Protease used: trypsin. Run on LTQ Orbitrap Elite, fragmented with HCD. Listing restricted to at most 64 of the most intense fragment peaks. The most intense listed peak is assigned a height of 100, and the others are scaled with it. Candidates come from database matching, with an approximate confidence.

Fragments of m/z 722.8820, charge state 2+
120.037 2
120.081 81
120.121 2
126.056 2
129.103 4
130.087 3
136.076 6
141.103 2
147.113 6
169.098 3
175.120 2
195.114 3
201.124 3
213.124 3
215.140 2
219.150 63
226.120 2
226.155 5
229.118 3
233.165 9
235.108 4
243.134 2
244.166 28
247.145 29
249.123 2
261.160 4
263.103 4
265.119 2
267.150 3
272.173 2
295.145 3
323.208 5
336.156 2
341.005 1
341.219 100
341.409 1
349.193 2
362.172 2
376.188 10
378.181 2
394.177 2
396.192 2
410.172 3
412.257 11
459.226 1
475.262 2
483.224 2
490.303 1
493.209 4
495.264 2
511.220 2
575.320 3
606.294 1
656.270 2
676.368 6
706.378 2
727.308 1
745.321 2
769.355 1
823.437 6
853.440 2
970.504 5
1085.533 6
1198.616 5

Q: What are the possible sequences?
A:
- VFLDFFTYAPPK	99%

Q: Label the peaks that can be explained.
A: immonium F (120.081) | y1-H2O (129.103) | y1-NH3 (130.087) | immonium Y (136.076) | internal-AP-CO (141.103) | y1 (147.113) | internal-AP (169.098) | internal-PP (195.114) | internal-LD-CO (201.124) | a2 (219.150) | y2-H2O (226.155) | internal-LD (229.118) | internal-FL-CO (233.165) | internal-YA (235.108) | y2 (244.166) | b2 (247.145) | internal-FT (249.123) | internal-FL (261.160) | internal-DF (263.103) | internal-TY (265.119) | internal-FF-CO (267.150) | internal-FF (295.145) | y3-H2O (323.208) | internal-TYA (336.156) | y3 (341.219) | internal-FLD (376.188) | internal-FFT-H2O (378.181) | internal-FFT (396.192) | internal-DFF (410.172) | y4 (412.257) | internal-FTYA (483.224) | internal-DFFT (511.220) | y5 (575.320) | y6 (676.368) | y7 (823.437) | y8 (970.504) | y9 (1085.533) | y10 (1198.616)

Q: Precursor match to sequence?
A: Theoretical m/z = 722.8792, thus error = +3.9 ppm.

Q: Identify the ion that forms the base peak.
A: The peak at m/z 341.219 is the ion y3, which here means the last 3 residues (PPK), charge 1+.